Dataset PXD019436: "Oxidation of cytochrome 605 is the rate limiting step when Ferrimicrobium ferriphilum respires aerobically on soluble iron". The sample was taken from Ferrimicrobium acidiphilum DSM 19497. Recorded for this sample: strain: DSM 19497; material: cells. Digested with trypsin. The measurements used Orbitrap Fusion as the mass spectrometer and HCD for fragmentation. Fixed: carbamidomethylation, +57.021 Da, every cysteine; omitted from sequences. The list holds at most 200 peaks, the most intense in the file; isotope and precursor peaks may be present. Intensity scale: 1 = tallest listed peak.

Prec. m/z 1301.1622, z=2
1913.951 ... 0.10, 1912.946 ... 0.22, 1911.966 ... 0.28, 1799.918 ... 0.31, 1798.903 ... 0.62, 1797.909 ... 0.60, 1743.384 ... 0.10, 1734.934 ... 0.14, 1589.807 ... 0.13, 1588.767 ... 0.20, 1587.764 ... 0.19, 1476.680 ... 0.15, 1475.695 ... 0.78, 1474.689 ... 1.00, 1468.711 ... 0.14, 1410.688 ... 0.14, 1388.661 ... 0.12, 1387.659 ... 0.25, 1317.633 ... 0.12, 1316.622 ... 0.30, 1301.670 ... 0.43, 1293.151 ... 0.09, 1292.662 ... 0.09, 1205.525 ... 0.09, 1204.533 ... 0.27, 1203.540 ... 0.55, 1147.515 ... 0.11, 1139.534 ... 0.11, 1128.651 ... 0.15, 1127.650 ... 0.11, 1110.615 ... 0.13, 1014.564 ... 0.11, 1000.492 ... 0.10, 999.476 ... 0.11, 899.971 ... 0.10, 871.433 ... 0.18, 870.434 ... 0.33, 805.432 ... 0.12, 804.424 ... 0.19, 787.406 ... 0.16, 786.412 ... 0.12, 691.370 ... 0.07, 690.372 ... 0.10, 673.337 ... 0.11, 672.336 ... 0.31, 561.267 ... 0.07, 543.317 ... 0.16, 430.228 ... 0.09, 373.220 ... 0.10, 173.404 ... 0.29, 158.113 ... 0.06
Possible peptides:
  LTTNIFNPLISALGM[Oxidation]EPTPSDTPR, 99%
Modifications: oxidation on M15
Chemical formula: C114H185N29O38S
Theoretical neutral mass: 2600.3156 Da
Matched intensity: 82%
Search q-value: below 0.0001
From protein: Aminopeptidase (pepN, A0A0D8FXE1)
Position in protein: 615-638
Protein's organism: Ferrimicrobium acidiphilum
Precursor neutral mass: 2600.310 Da
Peak labels: 373.220 y3, 430.228 b4, 543.317 b5, 672.336 y6, 673.337 y6 M+1, 690.372 b6, 691.370 b6 M+1, 786.412 b7-H2O, 787.406 b7-NH3, 804.424 b7, 805.432 b7 M+1, 870.434 y8, 871.433 y8 M+1, 999.476 y9, 1014.564 b9, 1110.615 b10-NH3, 1127.650 b10, 1128.651 b10 M+1, 1139.534 y11-CH4SO, 1203.540 y11, 1204.533 y11 M+1, 1292.662 precursor-NH3^2, 1316.622 y12, 1317.633 y12 M+1, 1387.659 y13, 1388.661 y13 M+1, 1410.688 y14-CH4SO, 1474.689 y14, 1475.695 y14 M+1, 1587.764 y15, 1588.767 y15 M+1, 1797.909 y17, 1798.903 y17 M+1, 1799.918 y17 M+2, 1911.966 y18, 1912.946 b18-NH3, 1913.951 b18-NH3 M+1